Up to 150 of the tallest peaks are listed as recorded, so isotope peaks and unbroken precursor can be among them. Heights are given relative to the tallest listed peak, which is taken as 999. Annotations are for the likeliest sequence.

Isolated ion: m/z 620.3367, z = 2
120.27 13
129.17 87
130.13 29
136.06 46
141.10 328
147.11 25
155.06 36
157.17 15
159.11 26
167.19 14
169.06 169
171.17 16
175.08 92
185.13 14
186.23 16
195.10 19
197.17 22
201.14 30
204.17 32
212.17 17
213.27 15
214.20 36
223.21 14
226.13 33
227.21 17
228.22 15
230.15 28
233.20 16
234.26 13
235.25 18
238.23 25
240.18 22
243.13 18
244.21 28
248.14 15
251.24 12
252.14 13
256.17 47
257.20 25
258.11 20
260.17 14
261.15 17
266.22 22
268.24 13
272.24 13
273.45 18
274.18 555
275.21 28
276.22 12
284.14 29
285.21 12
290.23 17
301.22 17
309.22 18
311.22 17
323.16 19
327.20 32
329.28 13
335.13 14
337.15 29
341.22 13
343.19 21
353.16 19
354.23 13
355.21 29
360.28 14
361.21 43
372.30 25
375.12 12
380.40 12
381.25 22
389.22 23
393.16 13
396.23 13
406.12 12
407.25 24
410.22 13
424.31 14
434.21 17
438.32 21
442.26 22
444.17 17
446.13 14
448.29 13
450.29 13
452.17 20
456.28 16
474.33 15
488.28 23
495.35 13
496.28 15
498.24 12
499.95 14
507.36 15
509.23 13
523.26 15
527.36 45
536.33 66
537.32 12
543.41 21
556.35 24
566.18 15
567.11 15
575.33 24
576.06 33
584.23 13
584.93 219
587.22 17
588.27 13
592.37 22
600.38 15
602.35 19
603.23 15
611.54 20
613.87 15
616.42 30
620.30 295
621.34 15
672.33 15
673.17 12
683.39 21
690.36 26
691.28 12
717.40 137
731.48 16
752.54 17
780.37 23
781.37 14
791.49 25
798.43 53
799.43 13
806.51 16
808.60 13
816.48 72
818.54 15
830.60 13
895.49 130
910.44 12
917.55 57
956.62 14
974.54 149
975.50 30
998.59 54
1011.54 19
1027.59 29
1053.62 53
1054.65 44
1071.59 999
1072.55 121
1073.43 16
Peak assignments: 175.08 is y1 +R; 274.18 is y2 +V; 389.22 is y3 +D; 488.28 is y4 +V; 616.42 is y5 +Q; 717.40 is y6 +T; 816.48 is y7 +V; 917.55 is y8 +T; 974.54 is y9 +G; 1071.59 is y10 +P; 536.33 is y10++; 584.93 is y11++ +P; 169.06 is b2 +AP; 266.22 is b3 +P; 256.17 is y2-H2O; 798.43 is y7-H2O; 1053.62 is y10-H2O; 141.10 is a2; 238.23 is a3; 975.50 is y9 13C; 1072.55 is y10 13C
Top hit: APPGTVTQVDVR (confidence 99%)
Formula: C53H90N16O18; Precursor mass error: -2.5 ppm; Share of listed intensity explained: 53%; Backbone bonds with an ion: 11 of 11; From protein: Epidermal growth factor receptor kinase substrate 8 (EPS8, Q12929); Position in protein: 219-230; Taxon: Homo sapiens; Termini: one end was not made by the enzyme; Stretches of unproven order: none

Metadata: Sample organism: Homo sapiens. Conditions of this sample: run type: fraction series; strain: HCCLM3; material: cultured cells; health: hepatocellular carcinoma; medium: DMEM with 10% fetal bovine serum; extract: whole-cell lysate tryptic peptides, high-pH reversed-phase fractionated; fraction: 3. Digestion enzyme: trypsin. Setup: Q Exactive HF, HCD. Fragments were measured at unit resolution, so match them within 0.5 m/z.